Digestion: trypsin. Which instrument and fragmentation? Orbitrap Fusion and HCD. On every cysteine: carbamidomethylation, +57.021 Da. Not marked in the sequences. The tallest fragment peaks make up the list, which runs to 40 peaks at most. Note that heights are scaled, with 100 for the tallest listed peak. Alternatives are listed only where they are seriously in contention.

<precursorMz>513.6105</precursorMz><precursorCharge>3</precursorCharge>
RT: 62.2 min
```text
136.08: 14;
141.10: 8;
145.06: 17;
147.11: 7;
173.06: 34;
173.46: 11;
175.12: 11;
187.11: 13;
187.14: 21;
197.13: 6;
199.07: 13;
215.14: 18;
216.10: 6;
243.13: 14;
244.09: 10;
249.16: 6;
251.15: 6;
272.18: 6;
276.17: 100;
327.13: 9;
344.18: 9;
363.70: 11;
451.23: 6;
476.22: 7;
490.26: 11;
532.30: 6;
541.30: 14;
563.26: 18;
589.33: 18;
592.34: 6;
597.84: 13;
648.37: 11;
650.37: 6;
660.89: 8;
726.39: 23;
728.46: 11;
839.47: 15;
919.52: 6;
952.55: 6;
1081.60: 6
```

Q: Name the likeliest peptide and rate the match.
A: N(+0.98)GATLEILHVVDTR (prob. 98%)

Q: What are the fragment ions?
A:
ion	m/z
y_1	175.12
y_2	276.17
y_4	490.26
y_5	589.33
y_6	726.39
y_6++	363.70
y_7	839.47
y_8	952.55
y_9	1081.60
y_9++	541.30
y_10++	597.84
y_11++	648.37
b_2	173.06
b_3	244.09
y_9-H2O++	532.30
b_4-H2O	327.13
a_2	145.06
a_3	216.10
int. TL-CO	187.14
int. TL-H2O	197.13
int. TL	215.14
int. LE	243.13
int. LH	251.15
int. TLE	344.18
int. HVVD	451.23

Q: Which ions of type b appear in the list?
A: b2 and b3.

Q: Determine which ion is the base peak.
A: The ion y_2 gives the peak at m/z 276.17; it corresponds to the last 2 residues (TR), charge 1+.